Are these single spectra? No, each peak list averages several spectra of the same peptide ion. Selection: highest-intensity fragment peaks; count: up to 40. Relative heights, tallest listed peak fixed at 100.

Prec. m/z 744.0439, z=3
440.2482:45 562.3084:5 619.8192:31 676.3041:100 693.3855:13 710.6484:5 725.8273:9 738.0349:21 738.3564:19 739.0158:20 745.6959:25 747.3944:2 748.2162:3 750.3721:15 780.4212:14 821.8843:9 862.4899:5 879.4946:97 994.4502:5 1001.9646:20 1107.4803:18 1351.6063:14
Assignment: VKKEHASVPFDDQC(cam)SILEK (0.90)
Monoisotopic mass: 2229.1100 Da
Matched intensity: 82%
Backbone bonds with an ion: 6 of 18
Order taken from the database: V1-K2, K3-A6, P9-F10, D12-K19
Explained peaks:
440.2482 45 b8^2+
562.3084 5 b10^2+
619.8192 31 b11^2+
676.3041 100 y11^2+
693.3855 13 b6
710.6484 5 n/a
725.8273 9 y12^2+
738.0349 21 precursor-H2O^3+
738.3564 19 precursor-NH3^3+
739.0158 20 n/a
745.6959 25 n/a
747.3944 2 n/a
748.2162 3 n/a
750.3721 15 n/a
780.4212 14 b7
821.8843 9 n/a
862.4899 5 n/a
879.4946 97 b8
994.4502 5 n/a
1001.9646 20 y17^2+
1107.4803 18 y9
1351.6063 14 y11

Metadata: Sampled organism(s): Zea mays. Fragmented using CID.